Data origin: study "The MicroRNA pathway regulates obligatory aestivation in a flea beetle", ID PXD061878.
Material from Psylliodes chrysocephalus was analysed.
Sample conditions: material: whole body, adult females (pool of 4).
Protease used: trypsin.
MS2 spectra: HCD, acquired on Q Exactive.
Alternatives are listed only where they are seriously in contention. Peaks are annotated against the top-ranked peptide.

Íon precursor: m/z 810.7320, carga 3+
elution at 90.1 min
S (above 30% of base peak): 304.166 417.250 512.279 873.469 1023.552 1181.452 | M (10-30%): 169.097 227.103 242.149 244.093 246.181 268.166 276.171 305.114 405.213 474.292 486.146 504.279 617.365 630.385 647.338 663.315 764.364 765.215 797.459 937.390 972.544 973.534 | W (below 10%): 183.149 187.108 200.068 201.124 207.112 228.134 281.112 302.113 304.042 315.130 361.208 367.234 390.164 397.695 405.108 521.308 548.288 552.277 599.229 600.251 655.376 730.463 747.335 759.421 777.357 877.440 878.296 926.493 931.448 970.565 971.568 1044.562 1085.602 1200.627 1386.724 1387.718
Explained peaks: 521.308 (y_4), 797.459 (y_6 +YL), 926.493 (y_7 +E), 1023.552 (y_8 +P), 512.279 (y_8++), 304.166 (b_2 +[Carbamidomethyl]-VF), 417.250 (b_3 +I), 548.288 (b_4 +M), 663.315 (b_5 +D), 777.357 (b_6 +N), 937.390 (b_7 +C[Carbamidomethyl]), 1181.452 (b_9 +ED), 504.279 (y_4-NH3), 617.365 (y_5-NH3), 276.171 (a_2), 227.103 (int. PE), 228.134 (int. LN), 390.164 (int. PEY), 405.108 (int. C[Carbamidomethyl]ED), 764.364 (int. PEYLNF)
Call: [Carbamidomethyl]-VFIMDNC[Carbamidomethyl]EDLIPEYLNFIK (75%); alternatively something unlisted (25%)
Precursor neutral mass: 2429.174 Da